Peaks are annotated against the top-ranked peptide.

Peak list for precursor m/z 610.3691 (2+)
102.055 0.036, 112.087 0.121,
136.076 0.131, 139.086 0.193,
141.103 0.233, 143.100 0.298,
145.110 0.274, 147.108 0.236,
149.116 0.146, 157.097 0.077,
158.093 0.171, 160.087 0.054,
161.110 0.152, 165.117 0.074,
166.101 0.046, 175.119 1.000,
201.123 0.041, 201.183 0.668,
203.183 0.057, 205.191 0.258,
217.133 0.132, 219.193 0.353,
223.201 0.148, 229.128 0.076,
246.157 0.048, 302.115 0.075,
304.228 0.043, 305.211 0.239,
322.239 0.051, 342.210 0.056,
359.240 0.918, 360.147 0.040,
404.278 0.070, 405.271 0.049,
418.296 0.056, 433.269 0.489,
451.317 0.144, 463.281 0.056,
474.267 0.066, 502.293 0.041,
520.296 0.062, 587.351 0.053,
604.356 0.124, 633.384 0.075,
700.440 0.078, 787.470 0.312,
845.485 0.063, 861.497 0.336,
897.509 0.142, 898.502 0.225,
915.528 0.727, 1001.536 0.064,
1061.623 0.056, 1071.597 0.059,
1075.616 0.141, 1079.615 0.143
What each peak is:
y1	175.119
y2	246.157
y3	359.240
y4	474.267
y5	587.351
y6	700.440
y7	787.470
b1	433.269
b2	520.296
b3	633.384
b5	861.497
y1-NH3	158.093
y2-NH3	229.128
y3-NH3	342.210
b2-H2O	502.293
a1	405.271
imm. R-NH3	112.087
whole tag	305.211
Likeliest peptide: (itraq8)-QSLLDLAR, almost certain
Error: -0.2 ppm
Matched intensity: 42%
Bonds covered: 7 of 7
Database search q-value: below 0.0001
Precursor neutral mass: 1218.724 Da
Order taken from the database: none

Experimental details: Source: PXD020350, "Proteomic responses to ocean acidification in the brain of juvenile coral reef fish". Derived from Acanthochromis polyacanthus. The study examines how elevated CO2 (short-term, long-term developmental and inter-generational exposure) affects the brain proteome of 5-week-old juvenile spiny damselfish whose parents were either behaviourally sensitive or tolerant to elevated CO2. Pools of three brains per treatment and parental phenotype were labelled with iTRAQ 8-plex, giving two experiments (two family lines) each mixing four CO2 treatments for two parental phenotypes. Recorded for this sample: material: whole brain; time: juvenile, 5 weeks old; extract: protein, tryptic peptides, SCX fractionated; mixed channels: control and elevated CO2 (short-term, long-term, inter-generational) for sensitive and tolerant parental phenotypes. Protease used: trypsin. Source instrument: Q Exactive HF.